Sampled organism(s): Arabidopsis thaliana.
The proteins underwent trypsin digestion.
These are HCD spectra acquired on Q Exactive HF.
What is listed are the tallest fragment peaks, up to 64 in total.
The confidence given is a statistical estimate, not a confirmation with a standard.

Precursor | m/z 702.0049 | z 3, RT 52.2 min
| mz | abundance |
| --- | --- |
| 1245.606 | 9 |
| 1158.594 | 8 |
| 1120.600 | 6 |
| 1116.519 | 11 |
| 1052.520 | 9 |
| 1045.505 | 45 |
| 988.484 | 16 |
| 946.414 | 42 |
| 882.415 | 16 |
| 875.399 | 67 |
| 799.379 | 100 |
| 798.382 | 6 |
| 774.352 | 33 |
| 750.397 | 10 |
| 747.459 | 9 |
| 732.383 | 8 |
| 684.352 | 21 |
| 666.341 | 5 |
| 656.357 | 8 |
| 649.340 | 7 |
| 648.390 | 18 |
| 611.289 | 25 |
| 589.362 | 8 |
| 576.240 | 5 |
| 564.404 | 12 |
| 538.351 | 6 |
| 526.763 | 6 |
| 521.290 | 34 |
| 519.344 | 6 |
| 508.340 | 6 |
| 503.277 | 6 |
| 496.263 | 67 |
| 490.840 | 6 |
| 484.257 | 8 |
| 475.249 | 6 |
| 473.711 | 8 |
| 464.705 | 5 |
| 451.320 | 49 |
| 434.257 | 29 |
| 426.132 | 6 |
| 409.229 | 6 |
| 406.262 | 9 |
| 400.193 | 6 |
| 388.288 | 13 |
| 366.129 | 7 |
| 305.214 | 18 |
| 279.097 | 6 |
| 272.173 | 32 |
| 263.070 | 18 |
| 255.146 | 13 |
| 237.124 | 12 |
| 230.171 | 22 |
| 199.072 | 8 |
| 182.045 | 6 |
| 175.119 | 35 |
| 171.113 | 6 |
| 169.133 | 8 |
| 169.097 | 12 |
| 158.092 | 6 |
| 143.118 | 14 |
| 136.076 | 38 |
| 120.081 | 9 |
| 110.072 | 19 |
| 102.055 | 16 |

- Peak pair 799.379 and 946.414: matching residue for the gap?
  The two peaks differ by 147.035; this matches methionine (M) with oxidation, residue mass 147.035.

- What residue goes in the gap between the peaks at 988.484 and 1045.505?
  The distance between the peaks is 57.021, which fits the residue mass of glycine (G), 57.021.

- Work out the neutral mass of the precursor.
  The value is 2102.993 Da, the product of (m/z − 1.00728) and 3.

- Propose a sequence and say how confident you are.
  (+304.21)-ESYDM(+15.99)LGITYDSHPR - 99%

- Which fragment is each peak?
  102.055 -> immonium E | 110.072 -> immonium H | 136.076 -> immonium Y | 143.118 -> internal LG-CO | 158.092 -> y1-NH3 | 171.113 -> internal LG | 175.119 -> y1 | 255.146 -> y2-NH3 | 263.070 -> internal DM(+15.99) | 272.173 -> y2 | 279.097 -> internal YD | 305.214 -> intact tag | 366.129 -> internal SYD | 406.262 -> a1 | 409.229 -> y3 | 426.132 -> internal YDM(+15.99) | 434.257 -> b1 | 496.263 -> y4 | 503.277 -> b2-H2O | 521.290 -> b2 | 611.289 -> y5 | 656.357 -> a3 | 666.341 -> b3-H2O | 684.352 -> b3 | 774.352 -> y6 | 799.379 -> b4 | 875.399 -> y7 | 882.415 -> b5-CH4SO | 946.414 -> b5 | 988.484 -> y8 | 1045.505 -> y9 | 1052.520 -> b7-CH4SO | 1116.519 -> b7 | 1158.594 -> y10

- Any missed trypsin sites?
  Missed cleavages: none.

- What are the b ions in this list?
  b1, b2, b3, b4, b5 and b7.

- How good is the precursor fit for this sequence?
  Against the calculated m/z of 702.0041, the error is +1.2 ppm.

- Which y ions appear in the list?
  y1, y2, y3, y4, y5, y6, y7, y8, y9 and y10.